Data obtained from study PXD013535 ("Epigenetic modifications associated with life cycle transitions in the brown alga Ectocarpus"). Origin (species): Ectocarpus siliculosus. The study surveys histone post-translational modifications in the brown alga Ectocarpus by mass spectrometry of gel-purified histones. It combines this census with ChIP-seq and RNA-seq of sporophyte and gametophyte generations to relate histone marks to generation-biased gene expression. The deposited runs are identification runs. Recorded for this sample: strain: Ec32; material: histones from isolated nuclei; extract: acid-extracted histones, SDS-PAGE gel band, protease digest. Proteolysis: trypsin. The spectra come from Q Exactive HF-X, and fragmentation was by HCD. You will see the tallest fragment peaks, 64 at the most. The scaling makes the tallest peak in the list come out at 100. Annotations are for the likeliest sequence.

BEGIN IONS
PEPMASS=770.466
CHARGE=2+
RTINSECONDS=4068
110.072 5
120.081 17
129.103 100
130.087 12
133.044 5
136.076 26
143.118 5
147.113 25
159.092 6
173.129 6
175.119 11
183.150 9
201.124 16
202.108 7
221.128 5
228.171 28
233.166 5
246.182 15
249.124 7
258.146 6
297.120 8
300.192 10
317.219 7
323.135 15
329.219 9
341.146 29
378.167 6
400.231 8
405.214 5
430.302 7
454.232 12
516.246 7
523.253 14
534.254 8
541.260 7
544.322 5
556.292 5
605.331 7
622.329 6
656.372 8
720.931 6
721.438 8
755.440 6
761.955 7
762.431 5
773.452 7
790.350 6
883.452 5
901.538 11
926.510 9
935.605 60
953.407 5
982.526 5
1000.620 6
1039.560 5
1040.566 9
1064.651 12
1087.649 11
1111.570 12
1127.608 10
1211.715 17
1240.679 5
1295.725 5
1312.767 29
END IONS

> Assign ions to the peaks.
y1 = 175.119 | y4 = 400.231 | y9 = 935.605 | y10 = 1064.651 | y11 = 1211.715 | y12 = 1312.767 | y13^2 = 720.931 | b2 = 228.171 | b3 = 329.219 | b5 = 605.331 | p-NH3^2 = 761.955 | TFE internal = 378.167 | imm. F = 120.081 | y13^2 isotope = 721.438

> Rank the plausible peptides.
VKTFEPVLLLGPAR - confident, 99%

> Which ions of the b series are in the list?
b2, b3 and b5.